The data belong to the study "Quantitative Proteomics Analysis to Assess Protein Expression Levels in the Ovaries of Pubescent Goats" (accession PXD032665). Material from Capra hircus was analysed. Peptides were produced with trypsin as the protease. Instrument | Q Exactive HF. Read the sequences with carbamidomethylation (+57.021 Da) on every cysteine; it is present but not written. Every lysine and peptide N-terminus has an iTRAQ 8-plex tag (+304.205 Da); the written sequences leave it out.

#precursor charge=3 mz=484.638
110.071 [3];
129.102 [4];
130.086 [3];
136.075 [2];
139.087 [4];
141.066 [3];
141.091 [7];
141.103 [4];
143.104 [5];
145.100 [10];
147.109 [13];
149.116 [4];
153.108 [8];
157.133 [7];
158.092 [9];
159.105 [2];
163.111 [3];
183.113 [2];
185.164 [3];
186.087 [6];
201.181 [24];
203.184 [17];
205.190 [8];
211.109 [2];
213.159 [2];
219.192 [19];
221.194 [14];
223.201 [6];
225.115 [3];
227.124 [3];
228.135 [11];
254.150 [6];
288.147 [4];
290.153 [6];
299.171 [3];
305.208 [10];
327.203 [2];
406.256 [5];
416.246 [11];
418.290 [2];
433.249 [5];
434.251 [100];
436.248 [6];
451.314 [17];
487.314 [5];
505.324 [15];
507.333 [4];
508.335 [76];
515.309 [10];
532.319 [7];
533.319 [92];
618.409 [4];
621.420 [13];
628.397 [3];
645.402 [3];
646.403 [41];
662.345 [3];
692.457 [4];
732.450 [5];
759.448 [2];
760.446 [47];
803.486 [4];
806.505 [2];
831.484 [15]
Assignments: internal NA-CO = 158.09 | internal VL-CO = 185.16 | internal NA = 186.09 | internal VL = 213.16 | internal LN = 228.14 | internal LNA = 299.17 | tag ion = 305.21 | internal VLN = 327.20 | a1 = 406.26 | b1 = 434.25 | y1 = 451.31 | a2 = 505.32 | y2 = 508.34 | b2-H2O = 515.31 | b2 = 533.32 | a3 = 618.41 | y3 = 621.42 | b3-H2O = 628.40 | b3 = 646.40 | y4 = 692.46 | a4 = 732.45 | b4 = 760.45 | a5 = 803.49 | y5 = 806.51 | b5 = 831.48
Leading candidate: EVLNALGK (prob. 99%)
Modifications: only the fixed ones | Chemical formula: C51[13C]14H114N16[15N]2O18 | Calculated mass: 1450.8969 Da | Bond coverage: 7 of 7 | Neutral mass: 1450.892 Da | Residues the ladder does not order: none